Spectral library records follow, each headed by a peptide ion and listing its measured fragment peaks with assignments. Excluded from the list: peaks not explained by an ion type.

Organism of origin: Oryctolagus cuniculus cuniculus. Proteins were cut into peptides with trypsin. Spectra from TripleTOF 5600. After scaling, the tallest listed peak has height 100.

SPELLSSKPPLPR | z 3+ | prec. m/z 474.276
939.5203	2 <b9+>
881.5158	37 <y8+>
863.5178	5 <y8-H2O+>
794.4780	19 <y7+>
707.4541	12 <y6+>
579.3616	17 <y5+>
554.3453	7 <y10++>
540.3120	11 <b5+>
482.3083	100 <y4+>
453.2689	7 <int(PELL)>
427.2211	18 <b4+>
385.2609	7 <y3+>
340.1860	30 <int(PEL)>
314.1356	31 <b3+>
286.1385	7 <a3+>
272.1699	26 <y2+>
255.1439	18 <y2-NH3+>
243.1323	7 <int(EL)>
227.1036	33 <int(PE)>
216.1334	10 <int(SK)>
199.1081	18 <int(PE-CO)>
185.0910	16 <b2+>
175.1174	10 <y1+>
157.0959	25 <a2+>
Confidence in the match: 99%

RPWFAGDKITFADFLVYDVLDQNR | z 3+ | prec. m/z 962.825
1496.7219	13 <y12+>
1234.6376	38 <y10+>
1155.5922	13 <b10-NH3+>
1121.5648	36 <y9+>
1022.4937	73 <y8+>
958.4849	42 <b8+>
859.4383	11 <y7+>
830.3962	100 <b7+>
813.3763	22 <b7-NH3+>
812.3929	11 <b7-H2O+>
744.4012	41 <y6+>
658.3478	17 <b5+>
645.3384	40 <y5+>
587.3140	16 <b4+>
515.2157	11 <y4-NH3+>
431.2088	12 <int(PWF)>
417.2237	52 <y3+>
400.1986	11 <y3-NH3+>
399.2109	16 <y3-H2O+>
378.1645	17 <int(VYD)>
334.1392	13 <int(FAD)>
254.1609	20 <b2+>
237.1336	14 <b2-NH3+>
159.0921	14 <immonium W>
136.0751	25 <immonium Y>
120.0805	29 <immonium F>
Confidence in the match: 99%

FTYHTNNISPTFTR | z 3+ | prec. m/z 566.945
878.3861	22 <b7+>
860.3748	11 <b7-H2O+>
850.3881	4 <a7+>
764.3406	7 <b6+>
708.3697	68 <y6+>
690.3669	4 <y6-H2O+>
650.2941	10 <b5+>
632.2748	11 <b5-H2O+>
621.3347	100 <y5+>
604.3079	12 <y5-NH3+>
603.3237	13 <y5-H2O+>
549.2435	10 <b4+>
524.2810	26 <y4+>
467.1982	10 <int(HTNN)>
423.2336	12 <y3+>
406.2076	8 <y3-NH3+>
311.1697	5 <y5++>
301.1300	17 <int(YH)>
259.1371	10 <y2-NH3+>
249.1234	11 <b2+>
239.1149	8 <int(HT)>
231.1168	6 <b2-H2O+>
221.1276	18 <a2+>
175.1179	5 <y1+>
158.0942	6 <y1-NH3+>
136.0758	6 <immonium Y>
120.0802	30 <immonium F>
110.0720	15 <immonium H>
Confidence in the match: 99%